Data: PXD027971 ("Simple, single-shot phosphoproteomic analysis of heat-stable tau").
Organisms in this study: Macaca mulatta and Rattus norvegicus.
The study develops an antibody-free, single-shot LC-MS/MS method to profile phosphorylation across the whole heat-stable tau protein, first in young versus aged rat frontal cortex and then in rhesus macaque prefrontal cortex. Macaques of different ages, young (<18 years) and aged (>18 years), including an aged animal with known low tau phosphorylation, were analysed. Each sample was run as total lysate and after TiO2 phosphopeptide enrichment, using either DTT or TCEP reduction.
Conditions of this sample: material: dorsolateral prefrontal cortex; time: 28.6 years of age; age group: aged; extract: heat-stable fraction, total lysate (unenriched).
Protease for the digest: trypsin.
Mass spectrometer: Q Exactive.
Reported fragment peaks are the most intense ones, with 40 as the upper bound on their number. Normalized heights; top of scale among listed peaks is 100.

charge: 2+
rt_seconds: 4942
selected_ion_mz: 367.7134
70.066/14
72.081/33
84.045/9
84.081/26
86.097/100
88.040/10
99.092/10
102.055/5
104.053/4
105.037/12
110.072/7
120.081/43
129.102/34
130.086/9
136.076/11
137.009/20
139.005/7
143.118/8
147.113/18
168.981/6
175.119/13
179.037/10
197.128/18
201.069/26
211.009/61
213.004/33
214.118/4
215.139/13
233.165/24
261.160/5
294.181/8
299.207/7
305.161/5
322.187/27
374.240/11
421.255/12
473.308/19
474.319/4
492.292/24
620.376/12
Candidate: NVFGGIK
Assignment confidence: strong
Formula: C34H55N9O9; Error: -0.0 ppm; Share of listed intensity explained: 42%; Cleavages seen: 4 of 6; Source protein: Ig-like domain-containing protein (F6YVT1); Organism: Macaca mulatta; Neutral mass: 733.412 Da
Assigned peaks: 147.113 = y_1; 374.240 = y_4; 261.160 = y_5++; 620.376 = y_6; 214.118 = b_2; 129.102 = y_1-H2O; 130.086 = y_1-NH3; 299.207 = y_3-H2O; 72.081 = imm. V; 84.081 = imm. K-NH3; 86.097 = imm. L/I; 120.081 = imm. F